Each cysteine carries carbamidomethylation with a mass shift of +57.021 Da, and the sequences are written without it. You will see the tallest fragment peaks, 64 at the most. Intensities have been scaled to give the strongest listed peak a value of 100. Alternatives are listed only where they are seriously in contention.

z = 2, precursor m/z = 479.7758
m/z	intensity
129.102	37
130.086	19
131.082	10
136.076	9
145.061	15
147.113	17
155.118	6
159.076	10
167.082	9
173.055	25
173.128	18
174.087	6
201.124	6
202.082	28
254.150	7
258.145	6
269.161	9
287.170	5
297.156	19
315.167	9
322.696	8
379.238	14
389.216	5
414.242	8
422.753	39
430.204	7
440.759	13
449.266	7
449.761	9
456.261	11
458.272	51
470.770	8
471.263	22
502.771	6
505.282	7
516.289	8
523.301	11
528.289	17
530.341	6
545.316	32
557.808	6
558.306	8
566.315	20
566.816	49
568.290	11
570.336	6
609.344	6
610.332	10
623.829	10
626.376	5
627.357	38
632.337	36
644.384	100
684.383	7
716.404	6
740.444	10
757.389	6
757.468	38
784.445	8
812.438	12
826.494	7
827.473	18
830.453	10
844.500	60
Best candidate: [Carbamyl]-ASIVRNQK, 0.85
Modified residues: carbamylation on the N-terminus
Elemental formula: C39H71N15O13
Calculated mass: 957.5356 Da
Precursor error: +1.5 ppm
Matched intensity: 59%
Backbone bonds with an ion: 7 of 7
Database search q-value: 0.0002
From protein: Ribosomal protein S6 kinase (LOC113504422, A0A7E5WP50)
Location: 111-118
Protein's organism: Trichoplusia ni
Measured neutral mass: 957.537 Da
Order not fixed by the main ion series: none
Peak labels: y5 = 644.384, y7 = 844.500, y7(2+) = 422.753, y6 = 757.468, y5-NH3 = 627.357, y1-H2O = 129.102, y4 = 545.316, b2 = 202.082, parent-NH3(2+) = 471.263, y1-NH3 = 130.086, b3-H2O = 297.156, y7-NH3 = 827.473, int(SI-CO) = 173.128, y1 = 147.113, y4-NH3 = 528.289, y6(2+) = 379.238, b7 = 812.438, y6-NH3 = 740.444, b3 = 315.167, a7 = 784.445, y5(2+) = 322.696, parent-H2O(2+) = 470.770, b6 = 684.383, y7-H2O = 826.494, y2-NH3 = 258.145, b5 = 570.336, a2 = 174.087, int(SI) = 201.124, y3 = 389.216, a3 = 287.170

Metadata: The sample under study is from Trichoplusia ni. Complexes overexpressed in High Five cells, purified by HisTrap and size-exclusion chromatography; in-solution urea denaturation, DTT/IAA, digestion with trypsin, LysC or AspN (semi-specific N-terminal search); Orbitrap Exploris 480. Conditions of this sample: strain: High Five cells; material: purified recombinant human UBR4/KCMF1/CALM1 complex with copurified insect proteins; extract: HisTrap affinity and size-exclusion purification. The protease used was trypsin. Mass spectrometer Orbitrap Exploris 480, fragmentation HCD.